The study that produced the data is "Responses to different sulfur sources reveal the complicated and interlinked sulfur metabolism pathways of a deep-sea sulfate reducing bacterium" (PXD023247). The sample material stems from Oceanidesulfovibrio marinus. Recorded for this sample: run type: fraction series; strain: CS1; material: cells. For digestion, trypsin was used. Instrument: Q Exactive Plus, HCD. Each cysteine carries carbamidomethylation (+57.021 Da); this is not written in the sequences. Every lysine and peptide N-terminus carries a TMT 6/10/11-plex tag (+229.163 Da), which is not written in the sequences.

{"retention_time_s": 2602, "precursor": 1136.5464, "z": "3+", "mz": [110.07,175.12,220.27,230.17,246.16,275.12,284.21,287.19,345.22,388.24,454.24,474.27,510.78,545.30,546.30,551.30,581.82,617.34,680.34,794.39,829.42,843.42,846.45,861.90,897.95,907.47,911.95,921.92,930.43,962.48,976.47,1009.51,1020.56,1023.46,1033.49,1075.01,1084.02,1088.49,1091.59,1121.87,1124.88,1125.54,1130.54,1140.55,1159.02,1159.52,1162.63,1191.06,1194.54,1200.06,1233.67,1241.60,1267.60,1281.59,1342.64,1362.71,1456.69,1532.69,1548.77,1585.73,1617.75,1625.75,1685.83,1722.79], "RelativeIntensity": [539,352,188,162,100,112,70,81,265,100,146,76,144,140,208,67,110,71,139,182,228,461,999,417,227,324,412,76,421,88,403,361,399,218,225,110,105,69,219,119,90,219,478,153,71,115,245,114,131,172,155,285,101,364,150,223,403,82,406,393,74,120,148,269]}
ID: GTYENLIAAAEGEHHENTTMYPGFAEVAR (secure, 99%)
PTMs: only the fixed ones
Chemical formula: C146[13C]4H224N39[15N]O49S
Mass error: +2.4 ppm
Explained intensity: 86%
Bonds covered: 25 of 28
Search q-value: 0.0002
Protein match: Rubrerythrin (DQK91_18450, A0A6P1ZBI9)
Taxon: Oceanidesulfovibrio marinus
Neutral mass: 3406.617 Da
Stretches of unproven order: G12-E13, P22-F24
Peak labels: 110.07 immonium H; 175.12 y1; 230.17 intact tag; 246.16 y2; 275.12 internal HH; 287.19 b1; 345.22 y3; 388.24 b2; 474.27 y4; 545.30 y5; 551.30 b3; 680.34 b4; 794.39 b5; 829.42 y8-NH3; 843.42 b14++; 846.45 y8; 861.90 y15++; 907.47 b6; 911.95 b15++; 921.92 y16-NH3++; 930.43 y16++; 976.47 b16++; 1009.51 y9; 1020.56 b7; 1023.46 y18++; 1033.49 b17++; 1075.01 b18-H2O++; 1084.02 b18++; 1091.59 b8; 1125.54 b19-H2O++; 1130.54 precursor-H2O+++; 1140.55 y10; 1159.02 y21++; 1159.52 y21++ isotope; 1162.63 b9; 1191.06 b20-H2O++; 1194.54 y22++; 1200.06 b20++; 1233.67 b10; 1241.60 y11; 1281.59 b21++; 1342.64 y12; 1362.71 b11; 1456.69 y13; 1548.77 b13; 1585.73 y14; 1685.83 b14; 1722.79 y15